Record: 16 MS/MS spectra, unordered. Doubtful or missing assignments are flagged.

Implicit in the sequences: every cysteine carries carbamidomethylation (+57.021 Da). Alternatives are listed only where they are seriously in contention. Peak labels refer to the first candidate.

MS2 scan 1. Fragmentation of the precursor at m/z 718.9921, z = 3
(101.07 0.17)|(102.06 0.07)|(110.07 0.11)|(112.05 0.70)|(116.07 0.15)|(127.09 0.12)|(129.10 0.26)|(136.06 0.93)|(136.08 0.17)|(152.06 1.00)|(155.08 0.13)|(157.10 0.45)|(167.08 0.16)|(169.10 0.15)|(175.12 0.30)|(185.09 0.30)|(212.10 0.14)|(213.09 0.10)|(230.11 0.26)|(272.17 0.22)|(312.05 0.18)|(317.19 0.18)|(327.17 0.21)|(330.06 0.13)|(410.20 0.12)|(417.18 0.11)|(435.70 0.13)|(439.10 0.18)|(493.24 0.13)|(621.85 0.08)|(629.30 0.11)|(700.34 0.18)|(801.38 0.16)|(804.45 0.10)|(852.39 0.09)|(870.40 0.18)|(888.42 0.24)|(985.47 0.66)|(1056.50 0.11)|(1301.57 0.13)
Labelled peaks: [(175.12, "y1 +R"), (317.19, "y3 +AA"), (230.11, "b2 +QT"), (327.17, "b3 +P"), (801.38, "b8"), (888.42, "b9 +S"), (629.30, "y6-H3PO4"), (700.34, "y7-H3PO4"), (985.47, "y10-H3PO4"), (493.24, "y10-H3PO4^2"), (1056.50, "y11-H3PO4"), (212.10, "b2-H2O"), (213.09, "b2-NH3"), (870.40, "b9-H2O"), (101.07, "a1")]
Proposed sequence: QTPATSSQSLAPSTAS[+79.9663]QDAAR, very strong, 98%
Modified residues: phosphorylation on S16
Molecular formula: C83H140N27O38P
Theoretical neutral mass: 2153.9590 Da
Order taken from the database: Q1-T2, A4-Q8, L10-D18

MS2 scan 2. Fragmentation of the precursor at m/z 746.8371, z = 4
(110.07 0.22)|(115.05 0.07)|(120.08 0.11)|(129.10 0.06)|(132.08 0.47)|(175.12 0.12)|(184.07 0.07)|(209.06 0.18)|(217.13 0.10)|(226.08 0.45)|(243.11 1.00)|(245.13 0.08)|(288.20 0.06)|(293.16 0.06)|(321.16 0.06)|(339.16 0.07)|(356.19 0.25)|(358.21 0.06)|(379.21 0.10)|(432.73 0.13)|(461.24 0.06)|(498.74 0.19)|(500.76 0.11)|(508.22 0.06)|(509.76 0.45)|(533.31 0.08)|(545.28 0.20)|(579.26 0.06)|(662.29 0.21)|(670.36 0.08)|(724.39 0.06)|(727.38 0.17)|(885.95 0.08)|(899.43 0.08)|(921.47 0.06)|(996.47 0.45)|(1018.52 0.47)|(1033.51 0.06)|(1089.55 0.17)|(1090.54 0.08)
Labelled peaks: nothing assigned
Proposed sequence: not identified

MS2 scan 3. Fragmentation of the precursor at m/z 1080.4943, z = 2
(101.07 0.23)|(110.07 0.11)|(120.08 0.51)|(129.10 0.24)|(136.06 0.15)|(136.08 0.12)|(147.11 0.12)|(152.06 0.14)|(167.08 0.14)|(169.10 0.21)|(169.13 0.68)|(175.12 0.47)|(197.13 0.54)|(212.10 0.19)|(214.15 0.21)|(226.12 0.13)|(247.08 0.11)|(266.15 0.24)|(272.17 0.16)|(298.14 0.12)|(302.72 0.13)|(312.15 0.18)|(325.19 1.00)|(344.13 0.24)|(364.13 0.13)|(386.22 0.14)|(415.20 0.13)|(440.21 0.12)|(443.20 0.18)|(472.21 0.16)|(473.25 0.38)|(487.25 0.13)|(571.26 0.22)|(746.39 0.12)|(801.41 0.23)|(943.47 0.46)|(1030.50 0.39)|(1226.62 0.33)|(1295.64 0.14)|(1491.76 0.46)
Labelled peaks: [(175.12, "y1 +R"), (386.22, "y3 +PN"), (473.25, "y4 +S"), (943.47, "y8"), (1030.50, "y9 +S"), (1226.62, "y11 +PV"), (247.08, "b2 +MD"), (344.13, "b3 +P"), (443.20, "b4 +V"), (571.26, "b5 +Q"), (1295.64, "y12-H3PO4"), (1491.76, "y14-H3PO4"), (746.39, "y14-H3PO4^2"), (415.20, "a4"), (312.15, "int. DPV"), (325.19, "int. PVQ"), (364.13, "int. PVS[+79.9663]"), (440.21, "int. DPVQ"), (101.07, "imm. Q")]
Proposed sequence: MDPVQPVS[+79.9663]PVSPLMESPNR, very strong, 99%
Modified residues: phosphorylation on S8
Molecular formula: C89H147N24O32PS2
Theoretical neutral mass: 2158.9792 Da
Order taken from the database: M1-D2, P6-S8, P9-V10, P12-E15, P17-N18

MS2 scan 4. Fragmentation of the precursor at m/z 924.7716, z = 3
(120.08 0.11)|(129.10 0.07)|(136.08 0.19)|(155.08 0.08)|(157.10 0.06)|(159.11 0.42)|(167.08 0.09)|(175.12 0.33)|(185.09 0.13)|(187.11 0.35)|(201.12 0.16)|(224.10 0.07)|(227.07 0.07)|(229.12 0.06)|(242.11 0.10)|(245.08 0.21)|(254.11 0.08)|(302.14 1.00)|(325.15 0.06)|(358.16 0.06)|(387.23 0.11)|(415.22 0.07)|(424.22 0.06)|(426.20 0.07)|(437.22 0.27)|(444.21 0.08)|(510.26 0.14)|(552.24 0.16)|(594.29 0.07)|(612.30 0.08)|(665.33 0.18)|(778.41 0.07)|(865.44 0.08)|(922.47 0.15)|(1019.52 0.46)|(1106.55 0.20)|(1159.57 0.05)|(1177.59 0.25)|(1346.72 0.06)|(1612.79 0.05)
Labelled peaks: [(175.12, "y1 +R"), (437.22, "y3 +FD"), (552.24, "y4 +D"), (665.33, "y5 +L"), (778.41, "y6 +I"), (865.44, "y7 +S"), (922.47, "y8 +G"), (1019.52, "y9 +P"), (510.26, "y9^2"), (1106.55, "y10 +S"), (1177.59, "y11 +A"), (187.11, "b2 +SV"), (302.14, "b3 +D"), (415.22, "b4 +L"), (424.22, "y7-H2O^2"), (1159.57, "y11-H2O"), (159.11, "a2"), (387.23, "a4"), (155.08, "int. PG"), (157.10, "int. PS-CO"), (167.08, "int. PS-H2O"), (185.09, "int. PS"), (201.12, "int. VT"), (224.10, "int. SPG-H2O"), (229.12, "int. DL"), (242.11, "int. SPG"), (444.21, "int. PSSAT"), (120.08, "imm. F")]
Proposed sequence: SVDLPSSATSVTS[+79.9663]PSVASPGSILDFDR, weak, 45%; else SVDLPS[+79.9663]SATSVTSPSVASPGSILDFDR, very weak, 10%; else SVDLPSSATSVTSPS[+79.9663]VASPGSILDFDR, very weak, 10%; else SVDLPSSATS[+79.9663]VTSPSVASPGSILDFDR, very weak, 10%; else something unlisted, very weak, 25%
The site of the modification is ambiguous.

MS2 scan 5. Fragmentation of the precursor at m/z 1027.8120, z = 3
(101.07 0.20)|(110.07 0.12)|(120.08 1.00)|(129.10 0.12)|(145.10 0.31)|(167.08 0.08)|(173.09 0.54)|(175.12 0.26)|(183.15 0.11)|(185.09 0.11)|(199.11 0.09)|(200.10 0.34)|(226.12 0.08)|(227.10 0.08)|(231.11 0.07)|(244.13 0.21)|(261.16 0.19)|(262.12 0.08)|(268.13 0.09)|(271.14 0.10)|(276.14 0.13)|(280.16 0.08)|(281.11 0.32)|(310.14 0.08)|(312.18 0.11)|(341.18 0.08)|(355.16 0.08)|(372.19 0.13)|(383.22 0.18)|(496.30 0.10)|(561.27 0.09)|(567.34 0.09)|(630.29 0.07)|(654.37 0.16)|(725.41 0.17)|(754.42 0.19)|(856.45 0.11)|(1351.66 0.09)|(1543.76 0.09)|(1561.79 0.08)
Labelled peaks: nothing assigned
Proposed sequence: unassigned

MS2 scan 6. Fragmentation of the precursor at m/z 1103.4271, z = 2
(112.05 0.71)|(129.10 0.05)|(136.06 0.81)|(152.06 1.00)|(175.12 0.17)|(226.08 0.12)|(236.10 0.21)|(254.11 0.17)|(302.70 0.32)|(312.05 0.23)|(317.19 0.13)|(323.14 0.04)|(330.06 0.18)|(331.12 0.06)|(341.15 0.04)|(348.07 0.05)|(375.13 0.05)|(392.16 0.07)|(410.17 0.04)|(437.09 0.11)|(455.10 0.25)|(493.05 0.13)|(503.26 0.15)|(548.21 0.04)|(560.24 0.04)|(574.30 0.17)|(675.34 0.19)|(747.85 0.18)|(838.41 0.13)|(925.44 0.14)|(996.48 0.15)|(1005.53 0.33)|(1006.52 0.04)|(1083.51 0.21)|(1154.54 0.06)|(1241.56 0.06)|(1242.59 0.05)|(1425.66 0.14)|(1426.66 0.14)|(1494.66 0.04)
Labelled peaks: nothing assigned
Proposed sequence: none found

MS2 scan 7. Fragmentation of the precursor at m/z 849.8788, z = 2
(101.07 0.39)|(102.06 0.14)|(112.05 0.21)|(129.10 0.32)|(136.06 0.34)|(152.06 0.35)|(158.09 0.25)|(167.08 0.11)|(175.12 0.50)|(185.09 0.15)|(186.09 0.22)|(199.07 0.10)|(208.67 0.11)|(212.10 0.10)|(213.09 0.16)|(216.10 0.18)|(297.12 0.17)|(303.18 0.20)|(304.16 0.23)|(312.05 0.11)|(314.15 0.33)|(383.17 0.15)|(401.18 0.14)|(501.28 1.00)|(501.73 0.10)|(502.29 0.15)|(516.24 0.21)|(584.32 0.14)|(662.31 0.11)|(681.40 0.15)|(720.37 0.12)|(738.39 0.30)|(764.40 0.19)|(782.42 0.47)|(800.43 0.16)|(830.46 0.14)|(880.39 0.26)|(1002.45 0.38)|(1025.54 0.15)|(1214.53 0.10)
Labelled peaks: [(175.12, "y1 +R"), (303.18, "y2 +Q"), (501.28, "y4 +PT"), (880.39, "y7 +PTT[+79.9663]"), (186.09, "b2 +NA"), (314.15, "b3 +Q"), (401.18, "b4 +S"), (584.32, "y5-H3PO4"), (782.42, "y7-H3PO4"), (297.12, "b3-NH3"), (383.17, "b4-H2O"), (158.09, "a2"), (216.10, "int. QS"), (101.07, "imm. Q"), (502.29, "y4 isotope")]
Proposed sequence: NAQSMSSLPTT[+79.9663]PTQR, moderate, 80%; else NAQSMSS[+79.9663]LPTTPTQR, very weak, 10%; else NAQSMSSLPT[+79.9663]TPTQR, very weak, 5%
The site of the modification is ambiguous.

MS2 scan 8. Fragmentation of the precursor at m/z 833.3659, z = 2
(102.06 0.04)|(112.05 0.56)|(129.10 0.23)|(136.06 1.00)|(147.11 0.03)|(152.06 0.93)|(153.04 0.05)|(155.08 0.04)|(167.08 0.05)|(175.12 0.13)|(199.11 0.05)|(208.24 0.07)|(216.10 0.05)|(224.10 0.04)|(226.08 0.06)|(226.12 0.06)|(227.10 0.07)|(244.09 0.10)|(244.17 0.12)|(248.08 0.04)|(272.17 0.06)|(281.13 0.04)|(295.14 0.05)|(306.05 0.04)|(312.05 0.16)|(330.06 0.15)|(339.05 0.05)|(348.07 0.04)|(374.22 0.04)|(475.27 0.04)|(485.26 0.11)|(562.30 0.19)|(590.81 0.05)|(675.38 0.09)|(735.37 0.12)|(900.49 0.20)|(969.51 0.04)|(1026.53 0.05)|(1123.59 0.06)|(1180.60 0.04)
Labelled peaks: [(175.12, "y1 +R"), (374.22, "y3 +AQ"), (475.27, "y4 +T"), (562.30, "y5 +S"), (675.38, "y6 +L"), (900.49, "y8 +PQ"), (244.09, "b2 +NE"), (969.51, "y9-H3PO4"), (485.26, "y9-H3PO4^2"), (1026.53, "y10-H3PO4"), (1123.59, "y11-H3PO4"), (590.81, "y12-H3PO4^2"), (226.08, "b2-H2O"), (216.10, "a2"), (102.06, "imm. E")]
Proposed sequence: NEGSGPGS[+79.9663]PQLSTAQR, very strong, 99%
Modified residues: phosphorylation on S8
Molecular formula: C63H105N22O29P
Theoretical neutral mass: 1664.7155 Da
Order taken from the database: N1-E2, G3-S8, P9-Q10, A14-Q15

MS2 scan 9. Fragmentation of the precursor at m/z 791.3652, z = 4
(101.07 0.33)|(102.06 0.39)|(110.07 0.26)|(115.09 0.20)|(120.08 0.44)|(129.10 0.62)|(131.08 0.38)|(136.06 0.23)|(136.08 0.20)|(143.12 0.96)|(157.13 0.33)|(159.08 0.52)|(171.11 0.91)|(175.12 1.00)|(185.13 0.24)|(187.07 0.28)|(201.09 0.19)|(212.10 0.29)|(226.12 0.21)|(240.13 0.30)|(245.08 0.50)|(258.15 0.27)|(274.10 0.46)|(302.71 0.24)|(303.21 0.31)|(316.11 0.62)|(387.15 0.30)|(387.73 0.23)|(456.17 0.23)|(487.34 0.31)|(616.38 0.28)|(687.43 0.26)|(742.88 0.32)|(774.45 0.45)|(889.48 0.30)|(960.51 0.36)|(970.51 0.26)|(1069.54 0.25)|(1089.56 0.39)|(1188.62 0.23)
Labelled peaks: nothing assigned
Proposed sequence: not identified

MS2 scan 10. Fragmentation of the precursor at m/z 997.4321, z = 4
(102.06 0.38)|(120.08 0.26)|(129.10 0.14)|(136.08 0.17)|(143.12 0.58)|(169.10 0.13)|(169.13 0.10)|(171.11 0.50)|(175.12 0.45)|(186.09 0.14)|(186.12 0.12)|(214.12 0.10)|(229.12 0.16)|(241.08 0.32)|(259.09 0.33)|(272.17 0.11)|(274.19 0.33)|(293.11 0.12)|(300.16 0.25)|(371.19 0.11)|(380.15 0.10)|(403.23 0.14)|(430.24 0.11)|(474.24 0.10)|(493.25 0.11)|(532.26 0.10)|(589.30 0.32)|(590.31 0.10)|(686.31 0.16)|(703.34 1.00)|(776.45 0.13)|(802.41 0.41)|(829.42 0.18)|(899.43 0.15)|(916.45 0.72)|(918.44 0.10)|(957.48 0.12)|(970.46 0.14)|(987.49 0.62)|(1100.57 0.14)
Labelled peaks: nothing assigned
Proposed sequence: no reliable match

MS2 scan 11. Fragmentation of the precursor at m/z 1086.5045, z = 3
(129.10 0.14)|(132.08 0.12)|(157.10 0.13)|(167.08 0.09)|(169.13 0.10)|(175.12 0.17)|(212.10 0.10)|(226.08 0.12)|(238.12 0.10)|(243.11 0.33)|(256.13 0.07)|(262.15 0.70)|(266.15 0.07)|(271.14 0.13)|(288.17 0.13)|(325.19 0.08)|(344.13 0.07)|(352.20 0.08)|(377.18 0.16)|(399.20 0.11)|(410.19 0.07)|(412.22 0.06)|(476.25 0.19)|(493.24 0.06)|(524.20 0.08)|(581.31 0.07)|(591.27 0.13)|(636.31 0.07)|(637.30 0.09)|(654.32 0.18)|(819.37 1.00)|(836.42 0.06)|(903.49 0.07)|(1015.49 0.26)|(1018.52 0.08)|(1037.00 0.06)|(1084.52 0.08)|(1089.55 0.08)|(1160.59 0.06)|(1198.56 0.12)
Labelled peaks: nothing assigned
Proposed sequence: unknown

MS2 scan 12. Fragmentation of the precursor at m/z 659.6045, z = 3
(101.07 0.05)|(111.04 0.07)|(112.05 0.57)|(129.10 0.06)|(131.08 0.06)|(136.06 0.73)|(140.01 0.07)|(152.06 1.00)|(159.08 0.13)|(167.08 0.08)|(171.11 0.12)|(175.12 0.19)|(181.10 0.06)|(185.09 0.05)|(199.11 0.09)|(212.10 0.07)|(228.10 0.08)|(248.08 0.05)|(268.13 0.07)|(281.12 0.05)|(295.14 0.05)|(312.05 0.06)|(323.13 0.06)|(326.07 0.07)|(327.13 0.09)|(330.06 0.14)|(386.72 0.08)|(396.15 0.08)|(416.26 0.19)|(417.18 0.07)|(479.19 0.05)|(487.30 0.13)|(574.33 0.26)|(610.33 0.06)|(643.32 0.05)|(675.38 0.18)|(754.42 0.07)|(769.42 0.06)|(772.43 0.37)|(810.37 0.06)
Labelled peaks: nothing assigned
Proposed sequence: no peptide assigned

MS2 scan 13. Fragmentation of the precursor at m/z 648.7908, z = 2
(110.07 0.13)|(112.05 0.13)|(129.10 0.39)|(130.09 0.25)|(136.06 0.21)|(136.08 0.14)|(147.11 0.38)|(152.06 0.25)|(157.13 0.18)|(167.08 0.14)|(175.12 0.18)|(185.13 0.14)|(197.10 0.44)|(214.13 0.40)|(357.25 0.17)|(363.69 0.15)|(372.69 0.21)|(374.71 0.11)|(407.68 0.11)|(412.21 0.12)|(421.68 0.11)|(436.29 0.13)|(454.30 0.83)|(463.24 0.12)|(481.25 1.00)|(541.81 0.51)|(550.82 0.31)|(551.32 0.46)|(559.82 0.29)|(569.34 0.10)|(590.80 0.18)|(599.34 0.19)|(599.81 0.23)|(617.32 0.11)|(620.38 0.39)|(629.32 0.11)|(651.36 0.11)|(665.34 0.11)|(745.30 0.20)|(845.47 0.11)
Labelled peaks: [(147.11, "y1 +K"), (357.25, "y3 +PL"), (454.30, "y4 +P"), (214.13, "b2 +GR"), (129.10, "y1-H2O"), (130.09, "y1-NH3"), (436.29, "y4-H2O"), (620.38, "y6-H3PO4"), (197.10, "b2-NH3"), (481.25, "b5-H3PO4"), (745.30, "b7-H3PO4"), (421.68, "b8-H3PO4^2"), (599.81, "precursor-H3PO4^2")]
Proposed sequence: GRPST[+79.9663]PS[+79.9663]PPLK, moderate, 75%; else GRPS[+79.9663]TPS[+79.9663]PPLK, very weak, 20%
The site of the modification is ambiguous.

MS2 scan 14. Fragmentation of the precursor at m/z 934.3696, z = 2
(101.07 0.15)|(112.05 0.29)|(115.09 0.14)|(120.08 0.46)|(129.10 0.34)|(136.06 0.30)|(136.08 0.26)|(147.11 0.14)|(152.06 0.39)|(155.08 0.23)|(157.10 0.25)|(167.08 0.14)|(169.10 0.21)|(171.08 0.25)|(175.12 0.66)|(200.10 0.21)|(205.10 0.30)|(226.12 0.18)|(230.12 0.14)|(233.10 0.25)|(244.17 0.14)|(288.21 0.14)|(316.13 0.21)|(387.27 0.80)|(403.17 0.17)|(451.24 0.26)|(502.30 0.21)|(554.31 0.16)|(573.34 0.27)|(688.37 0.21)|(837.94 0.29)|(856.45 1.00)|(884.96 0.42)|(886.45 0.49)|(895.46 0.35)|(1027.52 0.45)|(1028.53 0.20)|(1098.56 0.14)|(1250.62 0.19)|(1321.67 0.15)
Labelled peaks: nothing assigned
Proposed sequence: none found

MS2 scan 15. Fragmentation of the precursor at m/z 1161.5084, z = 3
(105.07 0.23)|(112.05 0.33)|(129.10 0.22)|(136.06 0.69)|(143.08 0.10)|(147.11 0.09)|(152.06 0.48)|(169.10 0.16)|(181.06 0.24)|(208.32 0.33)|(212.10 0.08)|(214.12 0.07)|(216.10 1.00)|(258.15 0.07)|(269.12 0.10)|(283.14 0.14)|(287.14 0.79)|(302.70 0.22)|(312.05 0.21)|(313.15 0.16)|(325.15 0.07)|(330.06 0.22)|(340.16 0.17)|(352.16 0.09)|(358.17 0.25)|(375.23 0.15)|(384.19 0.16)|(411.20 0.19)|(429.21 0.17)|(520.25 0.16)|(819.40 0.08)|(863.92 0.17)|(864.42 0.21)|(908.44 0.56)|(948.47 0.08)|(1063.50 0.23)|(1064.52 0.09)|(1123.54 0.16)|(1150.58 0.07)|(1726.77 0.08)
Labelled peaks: nothing assigned
Proposed sequence: unidentified

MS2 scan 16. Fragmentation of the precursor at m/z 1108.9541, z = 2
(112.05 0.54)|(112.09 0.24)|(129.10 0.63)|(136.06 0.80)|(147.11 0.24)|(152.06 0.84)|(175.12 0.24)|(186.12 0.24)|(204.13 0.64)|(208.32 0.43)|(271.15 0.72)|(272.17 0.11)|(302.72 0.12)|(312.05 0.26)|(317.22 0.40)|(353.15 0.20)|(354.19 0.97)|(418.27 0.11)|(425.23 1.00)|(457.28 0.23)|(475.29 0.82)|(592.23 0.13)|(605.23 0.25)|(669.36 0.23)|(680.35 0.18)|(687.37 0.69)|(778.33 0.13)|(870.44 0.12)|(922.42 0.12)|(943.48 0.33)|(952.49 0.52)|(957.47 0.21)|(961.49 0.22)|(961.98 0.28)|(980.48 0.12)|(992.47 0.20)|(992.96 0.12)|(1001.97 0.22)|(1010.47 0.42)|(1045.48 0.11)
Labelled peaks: nothing assigned
Proposed sequence: no confident match

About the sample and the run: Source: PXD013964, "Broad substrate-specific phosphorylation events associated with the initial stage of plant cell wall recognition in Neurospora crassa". Sampled organism(s): Neurospora crassa. The mass spectrometer was Q Exactive.